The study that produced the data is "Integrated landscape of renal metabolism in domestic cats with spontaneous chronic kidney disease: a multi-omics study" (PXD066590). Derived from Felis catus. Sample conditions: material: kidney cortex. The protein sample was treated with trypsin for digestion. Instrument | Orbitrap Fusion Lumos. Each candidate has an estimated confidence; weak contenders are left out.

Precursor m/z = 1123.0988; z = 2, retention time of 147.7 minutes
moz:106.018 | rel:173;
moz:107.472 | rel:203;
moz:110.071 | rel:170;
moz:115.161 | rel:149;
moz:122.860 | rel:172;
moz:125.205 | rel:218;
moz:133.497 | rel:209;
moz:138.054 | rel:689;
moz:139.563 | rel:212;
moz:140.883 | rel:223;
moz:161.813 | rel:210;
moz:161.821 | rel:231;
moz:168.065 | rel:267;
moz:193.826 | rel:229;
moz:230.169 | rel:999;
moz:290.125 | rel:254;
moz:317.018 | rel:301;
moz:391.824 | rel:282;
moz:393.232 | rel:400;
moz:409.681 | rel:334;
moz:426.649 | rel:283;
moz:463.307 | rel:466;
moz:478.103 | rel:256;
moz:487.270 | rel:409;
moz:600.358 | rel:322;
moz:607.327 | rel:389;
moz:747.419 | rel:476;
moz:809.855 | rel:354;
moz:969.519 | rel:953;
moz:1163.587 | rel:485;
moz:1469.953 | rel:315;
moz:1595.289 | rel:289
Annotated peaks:
y2 +SK(tmt) 463.307
y6 969.519
b1 +(tmt)-Y 393.232
b3 +VD 607.327
b9 1163.587
intact tag 230.169
Top hit: (tmt)-YVDGGITNNIPFFDSK(tmt) (probable)
Mods: a TMT 6/10/11-plex tag on the N-terminus and a TMT 6/10/11-plex tag on K16; Theoretical neutral mass: 2244.1832 Da; Species: Felis catus; Observed mass: 2244.183 Da